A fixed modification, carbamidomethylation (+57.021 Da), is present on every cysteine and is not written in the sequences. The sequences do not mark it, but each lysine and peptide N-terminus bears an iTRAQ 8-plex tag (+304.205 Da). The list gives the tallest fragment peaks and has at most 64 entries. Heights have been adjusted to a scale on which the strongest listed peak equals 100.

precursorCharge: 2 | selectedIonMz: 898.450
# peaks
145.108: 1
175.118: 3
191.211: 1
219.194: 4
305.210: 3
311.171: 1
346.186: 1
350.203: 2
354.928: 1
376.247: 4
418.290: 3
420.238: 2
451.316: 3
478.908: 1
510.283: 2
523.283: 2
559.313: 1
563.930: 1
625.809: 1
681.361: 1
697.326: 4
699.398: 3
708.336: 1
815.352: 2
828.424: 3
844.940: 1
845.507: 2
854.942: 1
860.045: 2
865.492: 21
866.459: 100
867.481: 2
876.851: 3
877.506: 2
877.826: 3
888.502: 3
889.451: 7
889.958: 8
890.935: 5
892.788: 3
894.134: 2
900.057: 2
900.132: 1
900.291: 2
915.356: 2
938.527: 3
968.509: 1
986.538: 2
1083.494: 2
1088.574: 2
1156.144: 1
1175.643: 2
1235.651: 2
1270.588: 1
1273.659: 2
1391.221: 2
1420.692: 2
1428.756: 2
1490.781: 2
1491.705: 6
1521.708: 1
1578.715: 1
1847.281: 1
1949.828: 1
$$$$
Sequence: AM[+15.9949]SAFFLFSQGNR
Certainty: 0.90
Mods: oxidation on M2; Elemental formula: C74[13C]7H122N21[15N]O22S; Theoretical neutral mass: 1794.9030 Da; Matched intensity: 53%; Protein match: HMG box domain-containing protein (PTTT1_LOCUS4181, A0A8J9X166); Location: 8-20; Protein's organism: Phaeodactylum tricornutum; Stretches of unproven order: S3-A4, F6-L7, S9-Q10, G11-N12
Peaks accounted for: 175.118 y1; 346.186 y3; 376.247 b1; 523.283 b2; 681.361 b4; 708.336 y6; 828.424 b5; 866.459 parent-CH4SO^2+; 889.451 parent-H2O^2+; 889.958 parent-NH3^2+; 968.509 y8; 1088.574 b7; 1235.651 b8; 1420.692 y12

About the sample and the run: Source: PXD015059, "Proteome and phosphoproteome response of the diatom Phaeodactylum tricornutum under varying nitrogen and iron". The sample material stems from Phaeodactylum tricornutum. Enzyme used for proteolysis: trypsin. MS/MS acquired on LTQ Orbitrap Velos.